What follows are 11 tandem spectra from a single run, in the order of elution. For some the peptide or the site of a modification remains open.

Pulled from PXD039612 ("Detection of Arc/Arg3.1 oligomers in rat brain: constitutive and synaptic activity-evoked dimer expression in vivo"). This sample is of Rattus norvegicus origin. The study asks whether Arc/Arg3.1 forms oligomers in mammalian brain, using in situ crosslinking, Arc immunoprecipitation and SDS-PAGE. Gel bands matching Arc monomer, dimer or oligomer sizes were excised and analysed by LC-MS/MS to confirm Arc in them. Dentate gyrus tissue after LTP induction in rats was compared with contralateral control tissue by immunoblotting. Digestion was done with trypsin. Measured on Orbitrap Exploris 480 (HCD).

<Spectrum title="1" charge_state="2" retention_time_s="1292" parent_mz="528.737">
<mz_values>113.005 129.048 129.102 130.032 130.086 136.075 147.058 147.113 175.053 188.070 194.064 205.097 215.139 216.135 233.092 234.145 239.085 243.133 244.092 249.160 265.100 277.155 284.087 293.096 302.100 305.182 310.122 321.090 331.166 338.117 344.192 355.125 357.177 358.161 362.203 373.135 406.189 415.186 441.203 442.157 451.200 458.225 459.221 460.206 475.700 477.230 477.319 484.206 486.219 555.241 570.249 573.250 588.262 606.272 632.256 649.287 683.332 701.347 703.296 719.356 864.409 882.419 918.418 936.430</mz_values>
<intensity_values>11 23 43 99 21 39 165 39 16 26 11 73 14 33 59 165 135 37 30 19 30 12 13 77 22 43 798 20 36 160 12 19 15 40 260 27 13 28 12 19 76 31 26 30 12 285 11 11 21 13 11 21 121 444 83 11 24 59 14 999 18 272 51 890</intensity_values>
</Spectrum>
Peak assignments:
mz,ion
719.356,y7
310.122,a2
606.272,y6
477.230,y5
882.419,y8
362.203,y4
234.145,y2
147.058,a1
338.117,b2
588.262,y6-H2O
451.200,b3
701.347,y7-H2O
129.102,y1-H2O
305.182,y3
358.161,int LED
136.075,immonium Y
147.113,y1
243.133,int LE
216.135,y2-H2O
460.206,y5-NH3
244.092,int DGA
373.135,int EDGA
459.221,y5-H2O
302.100,int EDG
130.086,y1-NH3
249.160,int YL-CO
864.409,y8-H2O
215.139,int LE-CO
284.087,int EDG-H2O
277.155,int YL
344.192,y4-H2O
Candidate: C(pam)YLEDGASK, 90%
Formula: C44H69N11O17S

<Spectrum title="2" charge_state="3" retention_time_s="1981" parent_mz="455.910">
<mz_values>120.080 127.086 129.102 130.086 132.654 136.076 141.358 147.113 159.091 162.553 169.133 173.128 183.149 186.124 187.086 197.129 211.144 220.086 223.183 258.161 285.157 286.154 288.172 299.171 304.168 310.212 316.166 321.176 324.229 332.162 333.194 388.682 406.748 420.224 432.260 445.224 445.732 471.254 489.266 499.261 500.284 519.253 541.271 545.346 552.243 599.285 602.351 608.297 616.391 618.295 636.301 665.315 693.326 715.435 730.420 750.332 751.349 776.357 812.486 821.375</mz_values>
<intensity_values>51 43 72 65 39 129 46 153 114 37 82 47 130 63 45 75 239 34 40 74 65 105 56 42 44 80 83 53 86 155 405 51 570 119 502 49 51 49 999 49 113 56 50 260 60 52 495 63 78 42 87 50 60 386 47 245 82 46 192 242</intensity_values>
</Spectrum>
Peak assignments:
mz,ion
432.260,y3
333.194,y2
545.346,y4
750.332,b6
821.375,b7
332.162,b2-NH3
147.113,y1
136.076,immonium Y
420.224,b3
159.091,immonium W
636.301,b5
316.166,y2-NH3
616.391,y5
129.102,y1-H2O
130.086,y1-NH3
730.420,y6
618.295,b5-H2O
299.171,int NAI
Candidate: (cam)-YKASENAIVWK, 55%; else YK(cam)ASENAIVWK, 20%; else other, 25%

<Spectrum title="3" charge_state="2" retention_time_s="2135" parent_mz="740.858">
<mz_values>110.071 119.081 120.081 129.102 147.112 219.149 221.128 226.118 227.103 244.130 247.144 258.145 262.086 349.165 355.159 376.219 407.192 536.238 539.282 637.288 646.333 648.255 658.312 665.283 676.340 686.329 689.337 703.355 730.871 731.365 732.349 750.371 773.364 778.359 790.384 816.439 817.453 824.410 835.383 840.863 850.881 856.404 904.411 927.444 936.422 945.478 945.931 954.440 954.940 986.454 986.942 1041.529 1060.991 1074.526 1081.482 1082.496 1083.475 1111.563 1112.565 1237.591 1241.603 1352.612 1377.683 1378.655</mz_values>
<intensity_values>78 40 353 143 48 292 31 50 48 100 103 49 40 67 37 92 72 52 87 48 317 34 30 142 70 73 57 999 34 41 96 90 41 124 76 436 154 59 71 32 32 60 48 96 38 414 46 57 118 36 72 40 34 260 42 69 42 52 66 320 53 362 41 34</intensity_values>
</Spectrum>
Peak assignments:
mz,ion
703.355,y6
816.439,y7
945.478,y8
1352.612,y11
1237.591,y10
646.333,y5
1074.526,y9
665.283,b5
778.359,b6
244.130,b2
732.349,p-NH3++
750.371,a6
686.329,y6-NH3
407.192,b3
835.383,b7
349.165,y2
536.238,b4
226.118,b2-H2O
227.103,b2-NH3
648.255,b5-NH3
Candidate: KDYEEIGPSIC(pam)R, 75%; else other, 25%

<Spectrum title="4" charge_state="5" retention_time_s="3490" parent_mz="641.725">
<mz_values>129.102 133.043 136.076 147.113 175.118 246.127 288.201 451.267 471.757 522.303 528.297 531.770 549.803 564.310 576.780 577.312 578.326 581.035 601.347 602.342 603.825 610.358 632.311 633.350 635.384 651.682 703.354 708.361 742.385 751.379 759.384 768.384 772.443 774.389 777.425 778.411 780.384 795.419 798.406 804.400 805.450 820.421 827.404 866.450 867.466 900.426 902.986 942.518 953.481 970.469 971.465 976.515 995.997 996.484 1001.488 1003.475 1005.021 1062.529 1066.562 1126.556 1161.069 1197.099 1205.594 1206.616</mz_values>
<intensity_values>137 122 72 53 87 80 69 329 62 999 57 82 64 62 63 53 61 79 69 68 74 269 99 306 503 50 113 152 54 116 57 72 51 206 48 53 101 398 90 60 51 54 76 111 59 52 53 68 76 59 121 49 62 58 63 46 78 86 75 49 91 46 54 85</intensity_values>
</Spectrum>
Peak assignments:
mz,ion
522.303,y4
635.384,y5
795.419,y6
451.267,y3
708.361,b19+++
133.043,immonium C(cam)
751.379,b20+++
866.450,b8
780.384,b21+++
1161.069,b21-H2O++
175.118,y1
953.481,y8
603.825,b11++
136.076,immonium Y
288.201,y2
995.997,b18-NH3++
564.310,b15+++
1205.594,b22++
1126.556,b20++
777.425,b14++
1197.099,b22-NH3++
Candidate: N(deam)SKPVHTTILNPHIHLM(ox)GDESAC(cam)IAYIR, 50%; else NSKPVHTTILN(deam)PHIHLM(ox)GDESAC(cam)IAYIR, 30%; else other, 20%

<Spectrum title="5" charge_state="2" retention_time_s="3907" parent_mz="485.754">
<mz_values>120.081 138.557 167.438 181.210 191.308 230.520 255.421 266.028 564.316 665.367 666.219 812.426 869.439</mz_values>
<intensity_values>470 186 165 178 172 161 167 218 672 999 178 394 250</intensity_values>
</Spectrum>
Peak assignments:
mz,ion
665.367,y5
564.316,y4
120.081,immonium F
812.426,y6
869.439,y7
Candidate: TGFTLEFR, 99%
Formula: C45H67N11O13
Termini: one end was not made by the enzyme

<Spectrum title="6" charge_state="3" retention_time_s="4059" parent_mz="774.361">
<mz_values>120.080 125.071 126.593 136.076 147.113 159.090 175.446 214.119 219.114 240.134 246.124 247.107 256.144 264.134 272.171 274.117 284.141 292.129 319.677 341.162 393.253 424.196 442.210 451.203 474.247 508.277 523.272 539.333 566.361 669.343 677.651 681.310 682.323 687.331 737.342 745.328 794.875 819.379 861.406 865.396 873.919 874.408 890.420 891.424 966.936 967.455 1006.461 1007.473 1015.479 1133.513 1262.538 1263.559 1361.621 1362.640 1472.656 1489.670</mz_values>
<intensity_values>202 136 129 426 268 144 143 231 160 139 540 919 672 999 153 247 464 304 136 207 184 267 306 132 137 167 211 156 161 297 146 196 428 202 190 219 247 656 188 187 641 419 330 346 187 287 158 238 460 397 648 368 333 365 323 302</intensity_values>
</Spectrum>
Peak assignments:
mz,ion
264.134,a2
256.144,int PW-CO
819.379,y6
1262.538,y10
873.919,y15++
246.124,y4-NH3++
284.141,int PW
1015.479,y17++
682.323,y5
136.076,immonium Y
1133.513,y9
891.424,y7 M+1
1361.621,y11
890.420,y7
1472.656,y12-NH3
442.210,int PWGT
292.129,b2
1489.670,y12
147.113,y1
274.117,b2-H2O
794.875,y13++
745.328,y12++
341.162,int PWG
120.080,immonium F
681.310,y11++
966.936,y16++
865.396,y15-NH3++
393.253,y3
508.277,y4
1006.461,y17-H2O++
159.090,immonium W
Candidate: QYPWGTVQVENEAHC(pam)DFVK, 90%
Formula: C104H149N27O32S

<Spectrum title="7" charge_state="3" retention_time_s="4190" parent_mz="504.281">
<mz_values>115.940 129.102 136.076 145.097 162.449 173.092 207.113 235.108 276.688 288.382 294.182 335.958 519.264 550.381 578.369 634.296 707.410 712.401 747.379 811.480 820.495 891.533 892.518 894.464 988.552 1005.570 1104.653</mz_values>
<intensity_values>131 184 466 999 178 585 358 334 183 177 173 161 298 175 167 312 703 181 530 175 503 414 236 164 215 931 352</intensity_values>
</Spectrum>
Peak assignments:
mz,ion
145.097,a2
1005.570,y8
707.410,y5
173.092,b2
820.495,y6
136.076,immonium Y
891.533,y7
207.113,int AY-CO
1104.653,y9
235.108,int AY
988.552,y8-NH3
129.102,y1-H2O
294.182,y2
578.369,y4
Candidate: TAAYVNAIEK(cam)VFK, 70%; else other, 30%

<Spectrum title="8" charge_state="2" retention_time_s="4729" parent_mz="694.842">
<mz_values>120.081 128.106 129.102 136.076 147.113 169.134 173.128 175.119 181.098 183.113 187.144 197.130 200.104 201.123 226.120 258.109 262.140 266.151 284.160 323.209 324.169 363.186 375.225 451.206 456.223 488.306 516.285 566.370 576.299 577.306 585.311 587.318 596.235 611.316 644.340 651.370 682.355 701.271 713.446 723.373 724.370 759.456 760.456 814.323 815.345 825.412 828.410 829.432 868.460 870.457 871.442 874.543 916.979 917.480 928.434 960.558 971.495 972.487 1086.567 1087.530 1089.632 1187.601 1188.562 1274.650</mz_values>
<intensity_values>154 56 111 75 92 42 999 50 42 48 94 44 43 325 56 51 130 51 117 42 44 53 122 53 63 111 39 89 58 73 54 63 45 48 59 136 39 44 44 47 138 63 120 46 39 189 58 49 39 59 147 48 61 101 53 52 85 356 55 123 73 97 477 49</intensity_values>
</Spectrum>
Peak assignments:
mz,ion
173.128,a2
1188.562,y9
972.487,y7
201.123,b2
825.412,y6
120.081,immonium F
651.370,y5
262.140,y2
375.225,y3
284.160,b3-H2O
129.102,y1-H2O
488.306,y4
147.113,y1
136.076,immonium Y
183.113,b2-H2O
Candidate: TVTDFC(pam)YLLDK, 90%
Formula: C63H97N13O20S

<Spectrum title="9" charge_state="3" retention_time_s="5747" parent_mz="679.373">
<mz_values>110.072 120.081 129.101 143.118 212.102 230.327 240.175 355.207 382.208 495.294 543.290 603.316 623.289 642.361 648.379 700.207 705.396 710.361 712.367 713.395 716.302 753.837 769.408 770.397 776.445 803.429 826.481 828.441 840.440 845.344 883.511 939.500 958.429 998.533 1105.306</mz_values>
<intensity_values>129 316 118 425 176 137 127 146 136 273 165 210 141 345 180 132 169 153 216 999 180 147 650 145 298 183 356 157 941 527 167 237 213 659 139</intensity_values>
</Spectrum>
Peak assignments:
mz,ion
713.395,b6
840.440,y8
998.533,b9
769.408,y7
143.118,a1
826.481,b7
642.361,b5
120.081,immonium F
776.445,y8-CH4SO
495.294,b4
939.500,y9
712.367,y6
648.379,y6-CH4SO
212.102,int PN
883.511,b8
543.290,int PNIFA
355.207,y3
382.208,b3
110.072,immonium H
240.175,a2
129.101,y1-H2O
Candidate: (cam)-IPNIFAIGDVVAGPM(ox)LAHK, 75%; else other, 25%

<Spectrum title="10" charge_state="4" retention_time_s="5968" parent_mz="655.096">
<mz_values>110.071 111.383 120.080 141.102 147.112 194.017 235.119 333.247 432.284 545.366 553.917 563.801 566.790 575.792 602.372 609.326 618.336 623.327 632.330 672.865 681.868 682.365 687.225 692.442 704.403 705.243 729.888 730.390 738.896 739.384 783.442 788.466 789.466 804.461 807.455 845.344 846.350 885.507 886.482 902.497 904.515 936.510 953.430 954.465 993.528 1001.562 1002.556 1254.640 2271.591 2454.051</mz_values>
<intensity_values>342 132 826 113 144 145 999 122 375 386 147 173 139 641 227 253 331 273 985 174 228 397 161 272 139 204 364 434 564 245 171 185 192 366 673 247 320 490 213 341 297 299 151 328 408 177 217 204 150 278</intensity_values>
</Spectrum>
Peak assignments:
mz,ion
235.119,b2
632.330,b12++
120.080,immonium F
807.455,y7
575.792,b11++
738.896,b14++
730.390,b14-NH3++
993.528,y9
682.365,b13++ M+1
545.366,y5
432.284,y4
729.888,b14-H2O++
110.071,immonium H
954.465,b18-NH3++
936.510,y8
623.327,b12-H2O++
692.442,y6
681.868,b13++
1254.640,y11
789.466,y7-H2O
672.865,b13-H2O++
147.112,y1
566.790,b11-H2O++
Candidate: HPTGGSFVRPNIVNFGEDFLTALK as its M+1 isotope, 99%
Formula: C120H182N32O34

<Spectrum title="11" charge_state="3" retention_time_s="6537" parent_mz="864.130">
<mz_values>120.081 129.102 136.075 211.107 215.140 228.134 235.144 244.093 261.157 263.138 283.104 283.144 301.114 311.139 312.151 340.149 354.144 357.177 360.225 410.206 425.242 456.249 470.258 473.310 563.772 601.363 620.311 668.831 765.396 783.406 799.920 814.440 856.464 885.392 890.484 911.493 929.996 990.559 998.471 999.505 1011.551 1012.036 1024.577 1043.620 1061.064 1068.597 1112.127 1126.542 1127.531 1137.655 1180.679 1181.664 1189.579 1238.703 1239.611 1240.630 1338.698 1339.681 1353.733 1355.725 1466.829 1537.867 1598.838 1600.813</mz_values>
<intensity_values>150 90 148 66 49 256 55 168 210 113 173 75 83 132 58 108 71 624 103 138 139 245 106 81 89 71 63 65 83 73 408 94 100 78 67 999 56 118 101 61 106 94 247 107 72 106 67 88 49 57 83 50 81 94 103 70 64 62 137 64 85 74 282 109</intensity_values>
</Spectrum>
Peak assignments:
mz,ion
357.177,b3
799.920,y13++
1598.838,y13
228.134,b2
456.249,int NEIV
261.157,y2
120.081,immonium F
136.075,immonium Y
410.206,int VYF
340.149,b3-NH3
1043.620,y9
470.258,b4
360.225,y3
856.464,y14++
129.102,y1-H2O
1180.679,y10
765.396,b12-H2O++
473.310,y4
1061.064,y17++
601.363,y5
354.144,int HSE
211.107,b2-NH3
929.996,y15++
Candidate: INEIVYFLPFC(pam)HSELIQLVNK, 70%; else other, 30%